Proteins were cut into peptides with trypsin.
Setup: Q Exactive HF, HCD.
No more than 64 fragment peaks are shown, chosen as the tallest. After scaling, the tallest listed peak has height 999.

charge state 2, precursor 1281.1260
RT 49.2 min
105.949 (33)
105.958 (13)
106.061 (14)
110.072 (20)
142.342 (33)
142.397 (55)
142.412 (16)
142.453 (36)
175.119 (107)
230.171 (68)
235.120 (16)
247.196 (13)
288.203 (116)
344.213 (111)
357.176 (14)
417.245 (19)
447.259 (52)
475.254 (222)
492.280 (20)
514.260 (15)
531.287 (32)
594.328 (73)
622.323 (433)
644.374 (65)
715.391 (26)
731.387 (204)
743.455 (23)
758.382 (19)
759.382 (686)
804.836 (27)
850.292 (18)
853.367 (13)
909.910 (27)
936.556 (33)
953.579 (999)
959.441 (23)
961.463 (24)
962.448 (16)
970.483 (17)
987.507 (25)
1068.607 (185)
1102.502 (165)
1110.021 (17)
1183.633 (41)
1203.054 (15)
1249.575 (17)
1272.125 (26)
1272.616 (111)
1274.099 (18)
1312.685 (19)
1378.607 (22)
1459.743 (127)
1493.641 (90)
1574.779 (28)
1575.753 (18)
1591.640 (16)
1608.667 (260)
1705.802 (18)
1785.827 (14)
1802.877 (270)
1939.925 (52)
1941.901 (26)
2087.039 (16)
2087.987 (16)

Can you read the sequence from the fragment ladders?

Since the precursor at m/z 1281.1260 has charge 2+, its neutral mass is 2560.237 Da.

y series, C-terminal end first, starting from the mass of water plus a proton (19.018):
y1 175.119: +156.101 = R
y2 288.203: +113.084 = L/I
y3 417.245: +129.042 = E
y4 531.287: +114.042 = N
y5 644.374: +113.087 = L/I
y(n) 953.579: +309.205 = a gap that this step does not resolve
y(n) 1068.607: +115.028 = D
y(n) 1183.633: +115.026 = D
y(n) 1312.685: +129.052 = E
y(n) 1459.743: +147.058 = F
y(n) 1574.779: +115.036 = D
y(n) 1705.802: +131.023 = M
y(n) 1939.925: +234.123 = a gap (could be H + P, in either order)
From: last y ion; to: whole peptide (MH+); difference: 621.32 = a gap that this step does not resolve

b series, read from the N-terminus, beginning at a proton (1.007):
b1 344.213: +343.206 = N with the terminal +229.16
b2 475.254: +131.041 = M
b3 622.323: +147.069 = F
b4 759.382: +137.059 = H
b(n) 1102.502: +343.120 = a gap that this step does not resolve
b(n) 1249.575: +147.073 = F
b(n) 1378.607: +129.032 = E
b(n) 1493.641: +115.034 = D
b(n) 1608.667: +115.026 = D

Across the two ladders, b 759.382 to the complement of y 1705.802: 97.07 = P

Combined: [+229.1629]-NMFHPMDFEDD[gap 309.205]LNELR. These steps give only the mass of each gap. L = Leu or Ile.

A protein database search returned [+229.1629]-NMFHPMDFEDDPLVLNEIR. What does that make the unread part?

The gap of 309.205 is PLV, calculated 309.205.
The peptide's calculated mass is 2560.229 Da.

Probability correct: 0.99
Fragment assignments: 953.579: y8+, 759.382: b4+, 622.323: b3+, 1802.877: y15+, 1608.667: b11+, 475.254: b2+, 731.387: a4+, 1068.607: y9+, 1102.502: b7+, 1459.743: y12+, 288.203: y2+, 1272.616: precursor-NH3++, 344.213: b1+, 175.119: y1+, 1493.641: b10+, 594.328: a3+, 230.171: whole tag, 644.374: y5+, 1939.925: y16+, 447.259: a2+, 1183.633: y10+, 936.556: y8-NH3+, 531.287: y4+, 1574.779: y13+, 909.910: b13++, 804.836: b11++, 1272.125: precursor-H2O++, 961.463: y16-H2O++, 959.441: b14++, 1378.607: b9+, 110.072: H immonium, 417.245: y3+, 1312.685: y11+, 1705.802: y14+, 1249.575: b8+, 1591.640: b11-NH3+, 235.120: internal HP, 514.260: y4-NH3+, 357.176: internal LNE, 1785.827: y15-NH3+, 853.367: b12++